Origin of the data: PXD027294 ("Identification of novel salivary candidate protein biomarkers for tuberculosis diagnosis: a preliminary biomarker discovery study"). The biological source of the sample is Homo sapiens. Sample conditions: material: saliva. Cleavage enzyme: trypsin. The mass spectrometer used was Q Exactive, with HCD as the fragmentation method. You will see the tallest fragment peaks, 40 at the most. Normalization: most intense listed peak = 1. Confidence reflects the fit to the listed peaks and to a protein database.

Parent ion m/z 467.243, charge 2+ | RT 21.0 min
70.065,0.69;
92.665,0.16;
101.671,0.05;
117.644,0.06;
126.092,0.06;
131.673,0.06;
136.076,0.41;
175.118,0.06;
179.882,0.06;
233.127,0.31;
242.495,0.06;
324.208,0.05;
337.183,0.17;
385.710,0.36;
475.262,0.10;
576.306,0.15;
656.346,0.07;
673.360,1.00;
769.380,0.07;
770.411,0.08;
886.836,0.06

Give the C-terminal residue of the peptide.
R, arginine.

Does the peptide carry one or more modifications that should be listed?
No, there is none to report.

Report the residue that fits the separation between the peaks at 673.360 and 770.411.
The match is proline (P): gap 97.051, residue mass 97.053.

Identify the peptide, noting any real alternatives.
* YPPTSVNR - 0.99

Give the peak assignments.
Imm-P = 70.065, Imm-Y = 136.076, y1 = 175.118, a2 = 233.127, y6^2 = 337.183, y7^2 = 385.710, y4 = 475.262, y5 = 576.306, y6 = 673.360, y7 = 770.411

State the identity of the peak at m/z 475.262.
The peak at m/z 475.262 comes from y4, that is, the last 4 residues (SVNR), charge 1+.

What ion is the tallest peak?
The ion observed at m/z 673.360 is y6. It represents the last 6 residues (PTSVNR), charge 1+.